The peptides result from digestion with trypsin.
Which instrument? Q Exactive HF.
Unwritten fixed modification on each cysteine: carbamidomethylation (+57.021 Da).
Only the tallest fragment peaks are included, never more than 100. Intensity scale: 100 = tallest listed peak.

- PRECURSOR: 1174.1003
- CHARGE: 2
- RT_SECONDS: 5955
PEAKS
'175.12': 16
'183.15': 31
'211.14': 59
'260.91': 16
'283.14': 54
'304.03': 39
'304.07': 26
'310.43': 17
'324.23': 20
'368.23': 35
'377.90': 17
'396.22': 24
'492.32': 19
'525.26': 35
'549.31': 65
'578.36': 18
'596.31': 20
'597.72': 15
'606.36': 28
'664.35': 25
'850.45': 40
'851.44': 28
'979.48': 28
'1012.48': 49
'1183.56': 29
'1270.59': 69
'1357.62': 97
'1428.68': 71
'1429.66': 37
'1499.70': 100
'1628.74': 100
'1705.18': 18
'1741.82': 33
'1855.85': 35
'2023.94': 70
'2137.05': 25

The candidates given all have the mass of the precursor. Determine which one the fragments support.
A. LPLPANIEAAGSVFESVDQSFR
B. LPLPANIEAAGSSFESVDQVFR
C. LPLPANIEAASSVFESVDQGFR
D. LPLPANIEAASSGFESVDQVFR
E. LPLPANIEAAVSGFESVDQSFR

D; LPLPANIEAASSGFESVDQVFR.

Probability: 0.99
Fragment assignments:
  175.12 y1
  549.31 y4
  664.35 y5
  850.45 y7
  979.48 y8
  1183.56 y10
  1270.59 y11
  1357.62 y12
  1428.68 y13
  1499.70 y14
  1628.74 y15
  1741.82 y16
  1855.85 y17
  2023.94 y19
  1012.48 y19²⁺
  2137.05 y20
  211.14 b2
  324.23 b3
  492.32 b5
  606.36 b6
  183.15 a2
  578.36 a6
  283.14 int. PAN
  396.22 int. LPAN
  525.26 int. PANIE